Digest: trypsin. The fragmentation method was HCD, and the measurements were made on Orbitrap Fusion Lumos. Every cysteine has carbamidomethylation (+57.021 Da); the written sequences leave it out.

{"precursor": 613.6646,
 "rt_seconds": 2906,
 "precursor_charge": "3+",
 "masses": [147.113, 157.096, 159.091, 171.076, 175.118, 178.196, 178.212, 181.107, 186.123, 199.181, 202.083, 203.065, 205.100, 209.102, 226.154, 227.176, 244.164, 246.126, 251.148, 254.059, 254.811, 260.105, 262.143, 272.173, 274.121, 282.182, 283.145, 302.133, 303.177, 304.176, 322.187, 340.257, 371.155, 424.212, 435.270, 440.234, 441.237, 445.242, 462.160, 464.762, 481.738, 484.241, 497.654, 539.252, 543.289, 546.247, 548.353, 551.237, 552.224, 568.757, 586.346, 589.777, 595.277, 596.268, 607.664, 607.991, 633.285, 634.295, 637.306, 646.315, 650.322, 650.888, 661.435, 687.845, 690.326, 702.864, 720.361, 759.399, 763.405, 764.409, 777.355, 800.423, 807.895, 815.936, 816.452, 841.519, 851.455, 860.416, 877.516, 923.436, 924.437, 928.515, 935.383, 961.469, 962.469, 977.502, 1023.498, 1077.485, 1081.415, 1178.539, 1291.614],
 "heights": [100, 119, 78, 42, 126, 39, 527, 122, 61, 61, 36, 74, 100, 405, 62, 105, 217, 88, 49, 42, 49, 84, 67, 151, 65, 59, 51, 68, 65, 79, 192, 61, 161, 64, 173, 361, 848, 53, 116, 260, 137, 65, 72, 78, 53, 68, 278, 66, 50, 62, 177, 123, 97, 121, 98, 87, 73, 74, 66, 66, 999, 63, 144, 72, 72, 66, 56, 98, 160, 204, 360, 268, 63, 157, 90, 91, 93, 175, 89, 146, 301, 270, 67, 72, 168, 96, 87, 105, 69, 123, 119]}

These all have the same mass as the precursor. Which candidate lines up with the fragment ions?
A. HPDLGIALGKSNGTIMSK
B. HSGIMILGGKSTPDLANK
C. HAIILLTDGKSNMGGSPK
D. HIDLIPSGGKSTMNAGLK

C = HAIILLTDGKSNMGGSPK. For the b and y ions, the match counts are 2 for A, 2 for B, 23 for C and 3 for D.

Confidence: 0.99
Annotation: 147.113 [y1]; 244.164 [y2]; 445.242 [y5]; 690.326 [y7]; 777.355 [y8]; 962.469 [y10]; 481.738 [y10++]; 1077.485 [y11]; 539.252 [y11++]; 1178.539 [y12]; 589.777 [y12++]; 1291.614 [y13]; 646.315 [y13++]; 702.864 [y14++]; 759.399 [y15++]; 815.936 [y16++]; 851.455 [y17++]; 209.102 [b2]; 322.187 [b3]; 435.270 [b4]; 548.353 [b5]; 661.435 [b6]; 877.516 [b8]; 226.154 [y2-H2O]; 157.096 [y3-H2O++]; 637.306 [y13-H2O++]; 304.176 [b3-H2O]; 181.107 [a2]; 607.664 [parent-H2O+++]; 607.991 [parent-NH3+++]; 202.083 [internal GGS]; 340.257 [internal IIL]
Further peaks fit a co-eluting peptide: SDVCIPSQYR, charge 2, m/z 612.79; its peaks: 175.118 [y1]; 203.065 [b2]; 302.133 [b3]; 650.322 [y5]; 763.405 [y6]; 923.436 [y7]